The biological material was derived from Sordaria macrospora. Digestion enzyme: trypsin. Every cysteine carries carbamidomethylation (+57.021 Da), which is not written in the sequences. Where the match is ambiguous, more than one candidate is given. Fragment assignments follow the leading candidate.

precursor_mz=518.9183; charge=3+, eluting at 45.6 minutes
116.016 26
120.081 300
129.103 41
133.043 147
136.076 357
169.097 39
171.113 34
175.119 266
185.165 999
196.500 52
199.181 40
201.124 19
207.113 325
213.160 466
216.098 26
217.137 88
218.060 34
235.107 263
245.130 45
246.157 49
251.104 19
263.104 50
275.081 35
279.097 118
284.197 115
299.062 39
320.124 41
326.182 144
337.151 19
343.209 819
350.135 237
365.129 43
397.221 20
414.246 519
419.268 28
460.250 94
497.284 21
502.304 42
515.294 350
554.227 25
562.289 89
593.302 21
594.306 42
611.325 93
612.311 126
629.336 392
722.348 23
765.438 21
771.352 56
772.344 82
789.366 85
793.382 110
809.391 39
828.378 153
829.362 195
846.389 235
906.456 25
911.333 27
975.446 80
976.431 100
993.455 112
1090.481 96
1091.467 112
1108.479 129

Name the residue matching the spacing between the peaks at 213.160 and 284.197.
Spacing 71.037 -> alanine (A), residue mass 71.037.

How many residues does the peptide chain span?
14 residues in total.

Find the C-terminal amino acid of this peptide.
The residue is arginine (R).

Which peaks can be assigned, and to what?
y1: 175.12
y2: 246.16
y3: 343.21
y4: 414.25
y5: 515.29
y6: 629.34
y7: 789.37
y8: 846.39
y9: 993.46
y10: 1108.48
b2: 213.16
b3: 284.20
b5: 562.29
y3-NH3: 326.18
y4-NH3: 397.22
y5-H2O: 497.28
y6-H2O: 611.33
y6-NH3: 612.31
y7-H2O: 771.35
y7-NH3: 772.34
y8-H2O: 828.38
y8-NH3: 829.36
y9-H2O: 975.45
y9-NH3: 976.43
y10-H2O: 1090.48
y10-NH3: 1091.47
a2: 185.17
int(AP): 169.10
int(VA): 171.11
int(AY-CO): 207.11
int(NT): 216.10
int(GC): 218.06
int(AY): 235.11
int(YD-CO): 251.10
int(DF): 263.10
int(CN): 275.08
int(YD): 279.10
int(DFG): 320.12
int(AYD): 350.14
int(FGC): 365.13
imm. F: 120.08
imm. C(cam): 133.04
imm. Y: 136.08

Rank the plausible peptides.
LVAYDFGCNTAPAR
Posterior probability: 99%

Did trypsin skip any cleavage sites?
No missed sites.

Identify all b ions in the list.
b2, b3 and b5.

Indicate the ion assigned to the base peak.
Ion: a2. m/z: 185.165. Corresponds to the first 2 residues (LV), charge 1+, minus CO.